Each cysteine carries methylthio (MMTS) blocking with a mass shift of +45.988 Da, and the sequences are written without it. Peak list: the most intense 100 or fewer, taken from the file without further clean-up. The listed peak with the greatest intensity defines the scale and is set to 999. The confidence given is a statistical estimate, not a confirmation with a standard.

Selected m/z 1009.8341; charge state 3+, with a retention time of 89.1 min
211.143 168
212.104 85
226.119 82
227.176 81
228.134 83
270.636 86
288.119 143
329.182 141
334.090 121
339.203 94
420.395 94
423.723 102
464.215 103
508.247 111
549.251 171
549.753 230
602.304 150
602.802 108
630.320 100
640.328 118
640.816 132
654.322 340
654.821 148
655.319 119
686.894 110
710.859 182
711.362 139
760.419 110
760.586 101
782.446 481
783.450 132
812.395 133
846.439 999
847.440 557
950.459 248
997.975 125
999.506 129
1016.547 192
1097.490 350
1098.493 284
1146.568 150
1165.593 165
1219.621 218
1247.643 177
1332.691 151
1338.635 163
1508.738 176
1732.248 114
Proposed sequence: AIHEALDAEM[Oxidation]PLIVCITEGIPQLDM[Oxidation]VK (0.90)
PTMs: oxidation on M10 and oxidation on M25 | Elemental formula: C131H219N31O42S4 | Calculated monoisotopic mass: 3026.4837 Da | Backbone bonds with an ion: 8 of 26 | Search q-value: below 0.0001 | Residues the ladder does not order: A1-E4, A5-E9, P11-L12, V14-E18, G19-I20, P21-L23, D24-K27
Fragment ions: 211.143 (int(PL)), 226.119 (b4^2), 227.176 (int(LI)), 288.119 (int(TEG)), 339.203 (int(IPQ)), 423.723 (y7^2), 508.247 (y4), 549.251 (b10^2), 549.753 (b10^2 iso1), 654.322 (b12^2), 654.821 (b12^2 iso1), 655.319 (b12^2 iso2), 710.859 (b13^2), 711.362 (b13^2 iso1), 782.446 (y7-CH4SO), 783.450 (y7-CH4SO iso1), 846.439 (y7), 847.440 (y7 iso1), 950.459 (b9), 1016.547 (y9), 1097.490 (b10), 1098.493 (b10 iso1)

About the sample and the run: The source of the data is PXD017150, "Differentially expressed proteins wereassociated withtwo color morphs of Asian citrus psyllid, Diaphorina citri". Sample from Diaphorina citri. The peptides result from digestion with trypsin. The measurements were made on Q Exactive.